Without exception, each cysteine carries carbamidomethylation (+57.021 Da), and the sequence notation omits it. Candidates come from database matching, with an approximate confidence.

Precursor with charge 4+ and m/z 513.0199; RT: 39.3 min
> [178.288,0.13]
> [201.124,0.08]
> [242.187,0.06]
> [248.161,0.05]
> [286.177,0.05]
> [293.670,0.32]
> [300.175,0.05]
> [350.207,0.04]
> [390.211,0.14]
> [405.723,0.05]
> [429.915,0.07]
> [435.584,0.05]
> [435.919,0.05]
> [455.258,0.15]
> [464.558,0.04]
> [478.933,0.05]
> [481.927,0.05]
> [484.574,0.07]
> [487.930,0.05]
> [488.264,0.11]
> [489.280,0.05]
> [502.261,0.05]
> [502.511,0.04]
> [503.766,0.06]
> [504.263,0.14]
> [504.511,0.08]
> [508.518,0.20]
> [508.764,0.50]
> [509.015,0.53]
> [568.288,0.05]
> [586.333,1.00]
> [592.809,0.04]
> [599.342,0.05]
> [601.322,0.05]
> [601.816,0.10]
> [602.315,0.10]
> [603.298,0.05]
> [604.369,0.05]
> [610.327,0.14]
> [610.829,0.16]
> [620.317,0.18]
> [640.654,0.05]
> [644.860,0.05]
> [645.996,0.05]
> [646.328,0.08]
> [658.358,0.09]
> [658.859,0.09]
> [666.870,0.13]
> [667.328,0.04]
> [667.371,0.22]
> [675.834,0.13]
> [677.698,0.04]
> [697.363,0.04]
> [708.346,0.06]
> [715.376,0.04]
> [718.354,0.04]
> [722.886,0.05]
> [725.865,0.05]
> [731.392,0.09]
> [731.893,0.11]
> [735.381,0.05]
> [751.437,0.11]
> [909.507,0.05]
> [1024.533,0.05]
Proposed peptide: LKDLET[Dehydrated]QSQDGTFDKLTK
Conf.: good
Not ruled out: none in contention
Modifications: dehydration on T6; Elemental formula: C89H145N23O32; Theoretical neutral mass: 2048.0426 Da; Explained intensity: 39%; Cleavages seen: 9 of 17; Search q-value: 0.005; Protein: Small ribosomal subunit protein uS2 (rpsB, P0A7V2); Protein's organism: Escherichia coli; Residues the ladder does not order: D3-E5, T6-Q7, S8-Q9, G11-T12, D14-L16, T17-K18
Annotation: 509.015 -> parent-NH3++++ isotope; 508.764 -> parent-NH3++++; 508.518 -> parent-H2O++++; 620.317 -> y11++; 455.258 -> y8++; 504.263 -> b9-H2O++; 675.834 -> y12-NH3++; 751.437 -> y6; 646.328 -> y17+++ isotope; 242.187 -> b2; 503.766 -> y9-H2O++; 599.342 -> b5; 645.996 -> y17+++; 405.723 -> b7++; 568.288 -> y10-NH3++; 248.161 -> y2; 604.369 -> y5; 300.175 -> b5++; 909.507 -> y8; 725.865 -> y13++; 603.298 -> y16+++; 1024.533 -> y9

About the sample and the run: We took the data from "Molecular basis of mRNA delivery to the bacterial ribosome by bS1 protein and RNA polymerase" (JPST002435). Material from Escherichia coli was analysed. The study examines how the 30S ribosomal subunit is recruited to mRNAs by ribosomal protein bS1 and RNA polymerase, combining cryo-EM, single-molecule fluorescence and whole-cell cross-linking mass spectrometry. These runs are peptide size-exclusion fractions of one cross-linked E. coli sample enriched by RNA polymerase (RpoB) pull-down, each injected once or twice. Sample details: fraction: peptide SEC fraction 9. Enzyme used for proteolysis: trypsin. Instrument and fragmentation method: Orbitrap Fusion Lumos, HCD.